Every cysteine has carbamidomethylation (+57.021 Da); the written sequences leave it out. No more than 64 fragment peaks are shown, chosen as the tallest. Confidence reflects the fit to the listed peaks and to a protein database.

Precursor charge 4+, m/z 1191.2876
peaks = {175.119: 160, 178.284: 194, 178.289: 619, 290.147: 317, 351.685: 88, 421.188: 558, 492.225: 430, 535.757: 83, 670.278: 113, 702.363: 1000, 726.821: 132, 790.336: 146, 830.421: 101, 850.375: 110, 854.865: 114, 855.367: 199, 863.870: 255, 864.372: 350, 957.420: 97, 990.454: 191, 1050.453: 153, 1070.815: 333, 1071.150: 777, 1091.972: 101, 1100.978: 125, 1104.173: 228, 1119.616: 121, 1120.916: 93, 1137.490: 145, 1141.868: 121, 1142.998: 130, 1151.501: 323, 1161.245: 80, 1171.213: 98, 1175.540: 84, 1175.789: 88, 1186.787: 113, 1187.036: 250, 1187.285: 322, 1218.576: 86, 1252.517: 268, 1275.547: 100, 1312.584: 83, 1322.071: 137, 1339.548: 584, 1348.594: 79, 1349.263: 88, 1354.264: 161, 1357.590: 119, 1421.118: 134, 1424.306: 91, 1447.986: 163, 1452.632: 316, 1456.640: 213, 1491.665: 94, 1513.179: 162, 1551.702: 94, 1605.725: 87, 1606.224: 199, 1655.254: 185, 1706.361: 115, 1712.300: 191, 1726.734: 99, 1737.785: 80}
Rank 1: HDREQYQLFCDSFPFETTPDQAQAINAVLSDM[Oxidation]CQPLAMDR at M+1, likely; or HDREQYQLFCDSFPFETTPDQAQAIN[Deamidated]AVLSDM[Oxidation]CQPLAMDR, long shot
The extra dalton could be deamidation or an isotope peak.
From protein: Transcription-repair-coupling factor (mfd, P30958); Protein's organism: Escherichia coli
Fragment assignments for the first candidate: 702.363 y6 | 1071.150 b27(3+) 13C | 1339.548 y11 | 421.188 y3 | 492.225 y4 | 864.372 b13(2+) 13C | 1070.815 b27(3+) | 1151.501 b18(2+) | 1187.285 prec-NH3(4+) 13C2 | 290.147 y2 | 1452.632 y12 | 1252.517 y10 | 863.870 b13(2+) | 1187.036 prec-NH3(4+) 13C | 1456.640 b24(2+) | 1606.224 b27(2+) 13C | 855.367 b13-H2O(2+) 13C | 990.454 y8 | 1655.254 b28(2+) | 1513.179 b25(2+) | 175.119 y1 | 1050.453 b16(2+) | 790.336 b12(2+) | 1137.490 y9 | 1421.118 b23(2+) | 726.821 y12(2+) | 1100.978 b17(2+) | 854.865 b13-H2O(2+) | 1186.787 prec-NH3(4+) | 670.278 y11(2+) | 1091.972 b17-H2O(2+) | 830.421 y7 | 1275.547 y11-CH4SO | 1726.734 b13 | 957.420 b7 | 1551.702 y13 | 351.685 y6(2+) | 1605.725 b27(2+) | 535.757 b8(2+)

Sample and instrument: This sample is of Escherichia coli origin. Recorded for this sample: fraction: peptide SEC fraction 5. The enzyme used for digestion was trypsin. Fragmentation was carried out by HCD, with Orbitrap Fusion Lumos as the instrument.